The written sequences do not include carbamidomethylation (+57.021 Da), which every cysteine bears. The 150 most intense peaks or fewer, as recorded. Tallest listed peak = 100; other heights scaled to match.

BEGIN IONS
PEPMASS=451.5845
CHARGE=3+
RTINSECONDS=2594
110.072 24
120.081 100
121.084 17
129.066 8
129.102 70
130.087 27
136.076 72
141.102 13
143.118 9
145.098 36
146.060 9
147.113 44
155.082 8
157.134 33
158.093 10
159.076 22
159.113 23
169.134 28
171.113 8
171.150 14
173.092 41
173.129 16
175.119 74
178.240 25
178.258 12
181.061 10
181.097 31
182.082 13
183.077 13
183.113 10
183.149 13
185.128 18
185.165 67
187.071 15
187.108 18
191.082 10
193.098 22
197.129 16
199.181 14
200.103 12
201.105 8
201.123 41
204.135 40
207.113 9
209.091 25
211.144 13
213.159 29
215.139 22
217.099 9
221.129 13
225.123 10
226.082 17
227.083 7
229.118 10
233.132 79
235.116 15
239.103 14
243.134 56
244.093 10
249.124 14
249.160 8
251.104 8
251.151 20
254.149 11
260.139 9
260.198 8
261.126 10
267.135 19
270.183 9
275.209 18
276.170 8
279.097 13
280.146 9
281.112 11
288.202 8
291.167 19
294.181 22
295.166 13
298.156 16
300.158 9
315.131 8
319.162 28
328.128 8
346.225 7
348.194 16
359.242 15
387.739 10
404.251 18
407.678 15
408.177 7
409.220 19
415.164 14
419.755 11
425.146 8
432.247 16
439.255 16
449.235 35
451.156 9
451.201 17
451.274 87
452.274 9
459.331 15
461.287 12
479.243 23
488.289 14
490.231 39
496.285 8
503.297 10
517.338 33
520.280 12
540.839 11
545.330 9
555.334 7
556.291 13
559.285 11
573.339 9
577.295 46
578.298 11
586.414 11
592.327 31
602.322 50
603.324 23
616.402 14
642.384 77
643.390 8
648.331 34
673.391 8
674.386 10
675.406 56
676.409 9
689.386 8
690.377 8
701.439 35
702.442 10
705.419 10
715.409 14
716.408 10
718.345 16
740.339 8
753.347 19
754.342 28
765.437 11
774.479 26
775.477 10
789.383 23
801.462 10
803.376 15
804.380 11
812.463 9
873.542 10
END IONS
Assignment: MPHLLIAGATGSGK (confidence 99%)
Elemental formula: C59H101N17O17S
Mass error: +2.6 ppm
Bond coverage: 10 of 13
Order not shown by the fragments: M1-L4
Peak identities: 129.102 (y1-18); 577.295 (y7); 147.113 (y1); 204.135 (y2); 449.235 (y5); 648.331 (y8); 592.327 (b5); 130.087 (y1-17); 110.072 (imm. H); 479.243 (b4); 291.167 (y3); 187.108 (y2-17); 348.194 (y4); 520.280 (y6); 559.285 (y7-18); 578.298 (y7+i); 705.419 (b6); 225.123 (y5^2); 280.146 (y7-18^2)

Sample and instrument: Sample from Moorella thermoacetica ATCC 39073. The sample: strain: ATCC 39073. For digestion, trypsin was used. Instrument used: Orbitrap Fusion Lumos. Fragmentation used: HCD.